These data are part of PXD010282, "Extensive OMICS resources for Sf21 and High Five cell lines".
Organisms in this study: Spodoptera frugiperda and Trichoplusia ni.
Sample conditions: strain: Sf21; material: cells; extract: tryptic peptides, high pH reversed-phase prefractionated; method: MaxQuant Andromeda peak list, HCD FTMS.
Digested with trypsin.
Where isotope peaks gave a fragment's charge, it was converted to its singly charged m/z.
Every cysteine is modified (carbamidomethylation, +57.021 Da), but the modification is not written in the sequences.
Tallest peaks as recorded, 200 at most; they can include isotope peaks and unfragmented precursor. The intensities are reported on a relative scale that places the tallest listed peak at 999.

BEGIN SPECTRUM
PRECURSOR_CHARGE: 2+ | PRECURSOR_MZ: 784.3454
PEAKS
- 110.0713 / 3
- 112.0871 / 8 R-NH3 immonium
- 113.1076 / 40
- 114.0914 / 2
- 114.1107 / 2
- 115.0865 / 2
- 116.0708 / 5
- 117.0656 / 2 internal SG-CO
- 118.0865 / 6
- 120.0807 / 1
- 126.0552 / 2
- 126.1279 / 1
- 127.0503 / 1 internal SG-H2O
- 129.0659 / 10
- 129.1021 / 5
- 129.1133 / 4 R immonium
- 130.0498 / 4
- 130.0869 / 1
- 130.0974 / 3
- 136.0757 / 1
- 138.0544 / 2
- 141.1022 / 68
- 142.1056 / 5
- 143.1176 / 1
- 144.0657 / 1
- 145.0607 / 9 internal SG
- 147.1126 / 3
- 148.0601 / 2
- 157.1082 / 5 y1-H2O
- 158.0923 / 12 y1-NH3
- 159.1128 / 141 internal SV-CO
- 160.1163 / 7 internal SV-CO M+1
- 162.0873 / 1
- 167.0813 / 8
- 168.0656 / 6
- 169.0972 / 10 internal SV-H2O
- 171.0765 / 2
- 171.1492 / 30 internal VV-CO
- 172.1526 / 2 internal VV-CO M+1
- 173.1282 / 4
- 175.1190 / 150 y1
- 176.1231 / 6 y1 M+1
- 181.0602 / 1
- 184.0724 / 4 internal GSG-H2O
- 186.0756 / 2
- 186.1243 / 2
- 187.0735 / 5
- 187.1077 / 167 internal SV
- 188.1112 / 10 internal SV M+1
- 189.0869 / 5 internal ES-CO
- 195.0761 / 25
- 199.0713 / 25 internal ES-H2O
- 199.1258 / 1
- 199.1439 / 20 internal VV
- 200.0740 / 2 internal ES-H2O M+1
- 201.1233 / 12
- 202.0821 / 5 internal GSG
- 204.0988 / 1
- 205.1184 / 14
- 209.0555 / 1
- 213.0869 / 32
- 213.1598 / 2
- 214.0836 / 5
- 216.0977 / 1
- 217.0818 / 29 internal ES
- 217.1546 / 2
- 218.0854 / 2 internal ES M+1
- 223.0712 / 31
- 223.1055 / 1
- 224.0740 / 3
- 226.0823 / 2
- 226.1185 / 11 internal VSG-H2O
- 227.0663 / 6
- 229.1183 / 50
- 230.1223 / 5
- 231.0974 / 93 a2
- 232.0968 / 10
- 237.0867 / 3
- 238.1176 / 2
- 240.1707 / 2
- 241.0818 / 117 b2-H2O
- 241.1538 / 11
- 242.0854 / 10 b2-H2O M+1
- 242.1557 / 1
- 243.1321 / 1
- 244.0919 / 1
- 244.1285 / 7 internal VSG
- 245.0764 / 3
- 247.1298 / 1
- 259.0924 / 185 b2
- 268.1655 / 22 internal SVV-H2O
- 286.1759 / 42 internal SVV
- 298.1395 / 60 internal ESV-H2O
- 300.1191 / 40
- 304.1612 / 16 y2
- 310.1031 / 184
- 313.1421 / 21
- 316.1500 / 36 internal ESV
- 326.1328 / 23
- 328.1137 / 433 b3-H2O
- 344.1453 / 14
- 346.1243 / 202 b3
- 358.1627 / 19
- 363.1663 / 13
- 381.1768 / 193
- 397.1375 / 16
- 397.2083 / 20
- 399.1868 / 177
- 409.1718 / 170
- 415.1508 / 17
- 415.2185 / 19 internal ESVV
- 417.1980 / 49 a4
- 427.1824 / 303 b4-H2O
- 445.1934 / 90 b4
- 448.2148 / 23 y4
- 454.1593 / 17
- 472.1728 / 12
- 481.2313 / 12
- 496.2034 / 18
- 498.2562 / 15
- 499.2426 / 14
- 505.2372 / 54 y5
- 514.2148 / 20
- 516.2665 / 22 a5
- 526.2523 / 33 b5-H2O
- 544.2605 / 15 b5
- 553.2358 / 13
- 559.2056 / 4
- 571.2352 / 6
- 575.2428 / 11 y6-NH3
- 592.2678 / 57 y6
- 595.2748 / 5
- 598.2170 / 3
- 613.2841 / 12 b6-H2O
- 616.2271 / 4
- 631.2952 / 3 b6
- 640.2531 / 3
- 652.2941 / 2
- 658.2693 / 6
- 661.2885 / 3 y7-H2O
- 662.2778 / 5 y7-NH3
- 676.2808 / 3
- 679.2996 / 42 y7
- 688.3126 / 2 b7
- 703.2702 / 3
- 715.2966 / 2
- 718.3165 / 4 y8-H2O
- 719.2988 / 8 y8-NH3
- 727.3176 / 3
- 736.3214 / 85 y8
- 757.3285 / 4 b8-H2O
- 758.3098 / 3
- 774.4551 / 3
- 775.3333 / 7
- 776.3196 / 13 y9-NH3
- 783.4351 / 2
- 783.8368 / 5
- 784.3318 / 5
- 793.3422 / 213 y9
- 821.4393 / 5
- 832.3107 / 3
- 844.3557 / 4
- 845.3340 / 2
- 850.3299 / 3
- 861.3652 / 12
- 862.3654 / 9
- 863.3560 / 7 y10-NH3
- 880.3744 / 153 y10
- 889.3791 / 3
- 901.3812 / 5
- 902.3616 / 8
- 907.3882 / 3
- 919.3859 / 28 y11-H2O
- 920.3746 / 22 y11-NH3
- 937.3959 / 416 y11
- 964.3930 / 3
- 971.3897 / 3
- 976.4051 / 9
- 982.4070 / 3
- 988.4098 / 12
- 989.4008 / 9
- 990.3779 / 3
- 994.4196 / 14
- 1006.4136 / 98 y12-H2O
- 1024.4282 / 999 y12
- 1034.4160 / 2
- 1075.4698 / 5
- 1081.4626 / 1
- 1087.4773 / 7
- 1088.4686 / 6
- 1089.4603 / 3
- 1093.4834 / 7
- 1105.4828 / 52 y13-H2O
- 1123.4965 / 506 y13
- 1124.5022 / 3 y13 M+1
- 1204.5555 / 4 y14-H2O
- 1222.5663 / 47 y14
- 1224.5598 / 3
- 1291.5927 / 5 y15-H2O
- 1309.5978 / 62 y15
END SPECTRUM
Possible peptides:
1. EESVVSGSGGSSGGSER	confident
Mods: none | Precursor mass error: +0.3 ppm | Explained intensity: 76% | Bonds covered: 14 of 16 | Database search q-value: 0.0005 | Observed mass: 1566.676 Da | Residues whose order the peaks leave open: G14-S15